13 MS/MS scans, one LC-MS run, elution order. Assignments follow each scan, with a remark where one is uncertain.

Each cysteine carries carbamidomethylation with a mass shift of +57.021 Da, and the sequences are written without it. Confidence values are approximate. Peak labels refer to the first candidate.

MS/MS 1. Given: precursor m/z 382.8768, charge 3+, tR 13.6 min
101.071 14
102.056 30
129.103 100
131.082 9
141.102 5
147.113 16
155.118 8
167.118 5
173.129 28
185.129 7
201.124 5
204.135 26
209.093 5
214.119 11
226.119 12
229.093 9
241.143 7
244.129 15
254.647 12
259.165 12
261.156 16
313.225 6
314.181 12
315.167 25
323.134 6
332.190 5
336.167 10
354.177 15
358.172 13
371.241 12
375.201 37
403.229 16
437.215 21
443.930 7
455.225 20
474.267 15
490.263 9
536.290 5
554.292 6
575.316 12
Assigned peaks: y1 147.113, y2 261.156, y2++ 131.082, y3 375.201, y4 474.267, y5 575.316, b3 315.167, y1-H2O 129.103, y2-NH3 244.129, y3-NH3 358.172, b4-H2O 354.177, b5-H2O 455.225, b6-H2O 554.292, a1 102.056
Sequence: EGKGTVTVNNK
Estimated confidence: secure
Runners-up: none close

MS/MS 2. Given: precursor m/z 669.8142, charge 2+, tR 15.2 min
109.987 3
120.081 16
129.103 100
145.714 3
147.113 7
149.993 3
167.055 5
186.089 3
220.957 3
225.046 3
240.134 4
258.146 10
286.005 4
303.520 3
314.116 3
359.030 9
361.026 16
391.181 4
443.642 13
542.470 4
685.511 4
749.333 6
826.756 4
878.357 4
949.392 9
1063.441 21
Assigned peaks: y1 147.113, y3 391.181, y6 749.333, y7 878.357, y8 949.392, y9 1063.441, y1-H2O 129.103, y2-H2O 258.146, imm. F 120.081
Sequence: FKNAETEQDEK
Estimated confidence: secure
Runners-up: none close

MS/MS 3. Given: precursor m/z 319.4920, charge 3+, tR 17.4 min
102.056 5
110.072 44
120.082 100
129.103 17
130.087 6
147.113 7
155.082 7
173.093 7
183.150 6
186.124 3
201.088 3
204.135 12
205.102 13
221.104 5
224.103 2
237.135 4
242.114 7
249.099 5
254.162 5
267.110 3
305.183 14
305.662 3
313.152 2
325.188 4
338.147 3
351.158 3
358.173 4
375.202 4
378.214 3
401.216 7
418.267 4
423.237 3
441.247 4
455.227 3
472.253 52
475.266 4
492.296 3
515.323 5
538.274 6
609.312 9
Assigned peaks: y3 375.202, y4 472.253, y5 609.312, y2-H2O 201.088, y3-NH3 358.173, y4-NH3 455.227, internal EH-H2O 249.099, internal PR 254.162, internal EH 267.110, internal AEH 338.147, imm. E 102.056, imm. H 110.072, imm. F 120.082
Sequence: FAEHPREA
Estimated confidence: probable
Runners-up: none close
Apparently also in the isolation window: KAPGSPITGK/3 at m/z 319.19, with y1 147.113, y2 204.135, y3 305.183, y4 418.267, b5 441.247, y5 515.323

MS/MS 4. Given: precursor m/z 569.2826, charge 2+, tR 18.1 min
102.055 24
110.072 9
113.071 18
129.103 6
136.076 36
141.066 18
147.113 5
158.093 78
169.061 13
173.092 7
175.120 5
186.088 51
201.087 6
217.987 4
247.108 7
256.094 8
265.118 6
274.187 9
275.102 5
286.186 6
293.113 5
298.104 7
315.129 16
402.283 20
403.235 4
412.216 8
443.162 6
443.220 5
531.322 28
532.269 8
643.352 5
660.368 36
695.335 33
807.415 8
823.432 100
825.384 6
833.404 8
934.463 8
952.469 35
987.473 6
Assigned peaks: y1 147.113, y3 402.283, y4 531.322, y5 660.368, y6 823.432, y6++ 412.216, y7 952.469, b2 186.088, b3 315.129, y1-H2O 129.103, y2-NH3 286.186, y7-H2O 934.463, b2-NH3 169.061, b3-NH3 298.104, a2 158.093, internal AE-CO 173.092, internal AE 201.087, internal EY-CO 265.118, internal EY-H2O 275.102, internal EY 293.113, imm. E 102.055, imm. Y 136.076
Sequence: NAEYEEVRK
Estimated confidence: secure
Runners-up: none close

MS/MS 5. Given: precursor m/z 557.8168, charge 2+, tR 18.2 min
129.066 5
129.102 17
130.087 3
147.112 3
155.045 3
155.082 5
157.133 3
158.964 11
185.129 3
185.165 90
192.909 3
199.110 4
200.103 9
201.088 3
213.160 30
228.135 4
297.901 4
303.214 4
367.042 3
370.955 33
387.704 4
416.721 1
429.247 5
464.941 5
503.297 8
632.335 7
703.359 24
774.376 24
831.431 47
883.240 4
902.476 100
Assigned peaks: y1 147.112, y2 303.214, y4 503.297, y5 632.335, y7++ 387.704, y8 831.431, y9 902.476, b2 213.160, y1-H2O 129.102, y1-NH3 130.087, a2 185.165, internal AG 129.066, internal IA-CO 157.133, internal IA 185.129, internal AGA 200.103, internal AE 201.088
Sequence: VIAGAAEAERK
Estimated confidence: secure
Runners-up: none close

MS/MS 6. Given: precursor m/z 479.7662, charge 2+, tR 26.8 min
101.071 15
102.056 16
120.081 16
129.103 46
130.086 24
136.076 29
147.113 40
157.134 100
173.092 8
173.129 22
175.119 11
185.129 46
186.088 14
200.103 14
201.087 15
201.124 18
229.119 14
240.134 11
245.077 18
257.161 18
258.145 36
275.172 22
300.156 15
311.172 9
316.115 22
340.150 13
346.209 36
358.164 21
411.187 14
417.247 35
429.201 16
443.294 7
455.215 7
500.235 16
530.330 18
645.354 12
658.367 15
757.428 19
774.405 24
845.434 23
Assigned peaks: y1 147.113, y2 275.172, y3 346.209, y4 417.247, y5 530.330, y6 645.354, y7 774.405, y8 845.434, b2 185.129, b4 429.201, y1-H2O 129.103, y1-NH3 130.086, y2-H2O 257.161, y2-NH3 258.145, b4-H2O 411.187, a2 157.134, internal AE-CO 173.092, internal AQ 200.103, internal AE 201.087, internal DL-CO 201.124, internal DL 229.119, internal ED 245.077, internal DLA 300.156, internal AED 316.115, internal EDL-H2O 340.150, internal EDL 358.164, imm. Q 101.071, imm. E 102.056
Sequence: LAEDLAAQK
Estimated confidence: secure
Runners-up: none close

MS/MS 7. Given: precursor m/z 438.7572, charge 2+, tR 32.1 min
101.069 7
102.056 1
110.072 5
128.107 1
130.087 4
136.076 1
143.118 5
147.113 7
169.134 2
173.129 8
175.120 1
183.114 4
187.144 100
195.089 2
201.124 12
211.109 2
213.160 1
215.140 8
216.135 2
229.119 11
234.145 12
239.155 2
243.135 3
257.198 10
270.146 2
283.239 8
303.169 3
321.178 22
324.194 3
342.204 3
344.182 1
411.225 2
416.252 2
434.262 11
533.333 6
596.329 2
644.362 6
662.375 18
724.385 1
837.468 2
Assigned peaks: y1 147.113, y2 234.145, y3 321.178, y4 434.262, y5 533.333, y6 662.375, b2 215.140, b3 344.182, y1-NH3 130.087, y2-H2O 216.135, y3-H2O 303.169, y4-H2O 416.252, y6-H2O 644.362, a2 187.144, internal LS-CO 173.129, internal LS-H2O 183.114, internal LS 201.124, internal EV-H2O 211.109, internal VL 213.160, internal EV 229.119, internal IE 243.135, internal IEV-H2O 324.194, internal IEV 342.204, imm. E 102.056
Sequence: TIEVLSSK
Estimated confidence: secure
Runners-up: none close

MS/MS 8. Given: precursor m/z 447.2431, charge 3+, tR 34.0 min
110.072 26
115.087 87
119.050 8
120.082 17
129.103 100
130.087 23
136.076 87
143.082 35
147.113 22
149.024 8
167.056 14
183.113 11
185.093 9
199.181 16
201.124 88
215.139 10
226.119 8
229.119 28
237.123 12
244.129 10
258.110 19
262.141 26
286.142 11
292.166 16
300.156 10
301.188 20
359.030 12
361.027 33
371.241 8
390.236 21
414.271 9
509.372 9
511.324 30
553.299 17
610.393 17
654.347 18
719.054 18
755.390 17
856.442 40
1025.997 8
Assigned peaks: y1 147.113, y2 262.141, y3 390.236, y4 553.299, y5 654.347, y6 755.390, y7 856.442, b2 143.082, b3 258.110, y1-H2O 129.103, y1-NH3 130.087, y2-H2O 244.129, a2 115.087, internal DL-CO 201.124, internal LT 215.139, internal DL 229.119, internal YK 292.166, internal ADL 300.156, imm. Y 136.076
Sequence: AADLLTTTYKDK
Estimated confidence: secure
Runners-up: none close

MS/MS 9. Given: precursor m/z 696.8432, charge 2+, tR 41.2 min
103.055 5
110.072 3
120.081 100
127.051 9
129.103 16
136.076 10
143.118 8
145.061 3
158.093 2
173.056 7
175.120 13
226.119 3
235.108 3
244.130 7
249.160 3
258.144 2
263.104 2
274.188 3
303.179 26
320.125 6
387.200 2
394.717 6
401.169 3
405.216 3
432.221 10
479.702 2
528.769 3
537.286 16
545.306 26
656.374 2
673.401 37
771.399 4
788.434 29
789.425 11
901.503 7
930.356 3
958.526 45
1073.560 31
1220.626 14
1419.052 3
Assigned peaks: y1 175.120, y2 303.179, y3 432.221, y4 545.306, y5 673.401, y6 788.434, y6++ 394.717, y8 958.526, y9 1073.560, y9++ 537.286, y10 1220.626, b2 173.056, b3 320.125, y1-NH3 158.093, y5-NH3 656.374, y6-NH3 771.399, y9-NH3++ 528.769, a2 145.061, internal DF-CO 235.108, internal DK 244.130, internal DF 263.104, internal DGID 401.169, imm. F 120.081
Sequence: GDFDGIDKLEQR
Estimated confidence: secure
Runners-up: none close

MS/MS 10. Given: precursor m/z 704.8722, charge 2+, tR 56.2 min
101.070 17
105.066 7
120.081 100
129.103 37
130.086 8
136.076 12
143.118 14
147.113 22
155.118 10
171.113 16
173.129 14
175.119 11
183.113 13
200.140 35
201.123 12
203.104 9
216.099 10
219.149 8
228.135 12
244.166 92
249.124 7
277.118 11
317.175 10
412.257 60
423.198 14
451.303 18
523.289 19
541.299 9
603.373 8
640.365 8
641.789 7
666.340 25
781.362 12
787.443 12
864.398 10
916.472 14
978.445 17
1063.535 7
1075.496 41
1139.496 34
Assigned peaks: y1 147.113, y5 603.373, b2 228.135, y1-H2O 129.103, y1-NH3 130.086, a2 200.140, imm. Y 136.076
Sequence: NLDNSYVLELTK
Estimated confidence: probable
Runners-up: none close
Apparently also in the isolation window: ISQENDKSFFEFVEPAPK/3 at m/z 704.68, with b2 201.123, y2 244.166, y4 412.257, y5 541.299, y6 640.365, y8 916.472

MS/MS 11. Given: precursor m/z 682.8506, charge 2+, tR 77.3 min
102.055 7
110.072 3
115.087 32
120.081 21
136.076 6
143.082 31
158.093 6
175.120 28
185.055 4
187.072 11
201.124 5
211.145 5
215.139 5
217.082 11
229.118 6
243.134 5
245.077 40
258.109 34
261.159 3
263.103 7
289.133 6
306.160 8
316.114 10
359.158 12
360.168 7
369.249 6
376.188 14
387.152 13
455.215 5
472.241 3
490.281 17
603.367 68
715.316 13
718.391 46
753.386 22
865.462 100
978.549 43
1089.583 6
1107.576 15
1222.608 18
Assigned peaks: y1 175.120, y2 306.160, y4 490.281, y5 603.367, y6 718.391, y7 865.462, y8 978.549, y9 1107.576, y10 1222.608, b2 143.082, b3 258.109, b4 387.152, y1-NH3 158.093, y2-NH3 289.133, y3-NH3 360.168, y9-H2O 1089.583, a2 115.087, a4 359.158, internal AD 187.072, internal DL-CO 201.124, internal EL-CO 215.139, internal DE-CO 217.082, internal DL 229.118, internal EL 243.134, internal DE 245.077, internal LF 261.159, internal FD 263.103, internal ADE 316.114, internal LFD 376.188, imm. E 102.055, imm. F 120.081
Sequence: AADELFDLLAMR
Estimated confidence: secure
Runners-up: none close

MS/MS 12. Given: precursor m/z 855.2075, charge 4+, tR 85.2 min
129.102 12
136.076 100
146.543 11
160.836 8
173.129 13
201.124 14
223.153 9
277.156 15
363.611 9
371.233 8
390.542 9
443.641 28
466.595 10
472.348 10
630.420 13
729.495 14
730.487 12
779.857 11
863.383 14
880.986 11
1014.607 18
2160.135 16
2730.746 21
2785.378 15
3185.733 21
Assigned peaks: y4 472.348, y6 630.420, y7 729.495, y10 1014.607, b2 277.156, y1-H2O 129.102, internal VSAI 371.233, imm. Y 136.076
Sequence: IYVGNLNYATTGEGLKDLFGNYGEVVSAIVIK
Estimated confidence: uncertain
Runners-up: none close

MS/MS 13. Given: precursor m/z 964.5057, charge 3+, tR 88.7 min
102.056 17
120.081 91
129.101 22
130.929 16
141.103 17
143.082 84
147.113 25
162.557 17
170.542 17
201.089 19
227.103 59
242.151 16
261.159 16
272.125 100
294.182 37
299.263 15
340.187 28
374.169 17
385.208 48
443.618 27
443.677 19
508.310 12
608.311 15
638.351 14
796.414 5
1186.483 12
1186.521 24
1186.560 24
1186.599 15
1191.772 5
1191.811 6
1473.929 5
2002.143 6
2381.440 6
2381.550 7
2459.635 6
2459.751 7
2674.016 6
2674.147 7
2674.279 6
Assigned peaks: y1 147.113, y2 294.182, y4 508.310, y6 796.414, y9 1186.560, b2 143.082, b3 272.125, b4 385.208, y1-H2O 129.101, internal AE 201.089, internal EP 227.103, internal LQ 242.151, internal IF 261.159, internal PEL 340.187, internal PELANL 638.351, imm. E 102.056, imm. F 120.081
Sequence: AAEILQISEPELANLIFENCQTLFK
Estimated confidence: probable
Runners-up: none close

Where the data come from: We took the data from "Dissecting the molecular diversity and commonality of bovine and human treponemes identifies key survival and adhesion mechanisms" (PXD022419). The sample was digested using trypsin. Measured on Q Exactive.